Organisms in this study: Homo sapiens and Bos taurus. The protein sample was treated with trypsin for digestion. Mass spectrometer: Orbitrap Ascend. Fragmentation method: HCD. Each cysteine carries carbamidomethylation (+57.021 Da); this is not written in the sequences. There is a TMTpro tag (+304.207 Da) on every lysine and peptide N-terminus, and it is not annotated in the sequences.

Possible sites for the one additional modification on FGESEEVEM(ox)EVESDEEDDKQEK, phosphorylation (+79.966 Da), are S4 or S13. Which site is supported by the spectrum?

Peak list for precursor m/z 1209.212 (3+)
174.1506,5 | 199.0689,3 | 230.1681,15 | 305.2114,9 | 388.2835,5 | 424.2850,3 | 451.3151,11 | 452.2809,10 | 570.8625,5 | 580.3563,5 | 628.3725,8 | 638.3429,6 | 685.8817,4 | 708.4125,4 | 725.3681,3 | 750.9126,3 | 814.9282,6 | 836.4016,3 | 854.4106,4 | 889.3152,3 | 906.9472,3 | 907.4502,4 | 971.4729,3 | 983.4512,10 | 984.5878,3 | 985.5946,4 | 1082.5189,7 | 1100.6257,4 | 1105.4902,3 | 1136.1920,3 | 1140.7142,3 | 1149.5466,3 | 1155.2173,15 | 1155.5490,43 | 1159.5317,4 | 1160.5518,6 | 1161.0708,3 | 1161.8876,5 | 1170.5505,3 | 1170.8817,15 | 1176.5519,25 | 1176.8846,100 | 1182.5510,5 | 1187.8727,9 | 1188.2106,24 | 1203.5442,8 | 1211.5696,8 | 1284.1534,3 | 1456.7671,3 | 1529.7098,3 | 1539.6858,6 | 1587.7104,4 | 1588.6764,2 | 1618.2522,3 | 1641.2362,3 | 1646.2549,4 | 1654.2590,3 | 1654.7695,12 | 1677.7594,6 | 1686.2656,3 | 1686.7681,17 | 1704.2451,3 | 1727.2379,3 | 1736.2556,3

FGESEEVEM(ox)EVES(ph)DEEDDKQEK, with S13 as the site. Modification at S13 explains b(6) at 983.4512, b(7) at 1082.5189 and b(8) at 1211.5696; modification at S4 does not.

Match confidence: 99%
Assignments:
mz,ion
305.2114,tag ion
424.2850,a(1)
451.3151,y(1)
452.2809,b(1)
570.8625,y(4)(2+)
580.3563,y(2)
628.3725,y(5)(2+)
638.3429,b(3)
685.8817,y(6)(2+)
708.4125,y(3)
725.3681,b(4)
814.9282,y(8)(2+)
836.4016,b(5)-H2O
854.4106,b(5)
906.9472,y(10)-H3PO4(2+)
907.4502,y(10)-H3PO4(2+) 13C
971.4729,y(11)-H3PO4(2+)
983.4512,b(6)
1082.5189,b(7)
1140.7142,y(4)
1176.5519,precursor-H3PO4(3+)
1176.8846,precursor-H3PO4(3+) 13C
1187.8727,precursor-CH4SO(3+)
1188.2106,precursor-CH4SO(3+) 13C
1203.5442,precursor-NH3(3+)
1211.5696,b(8)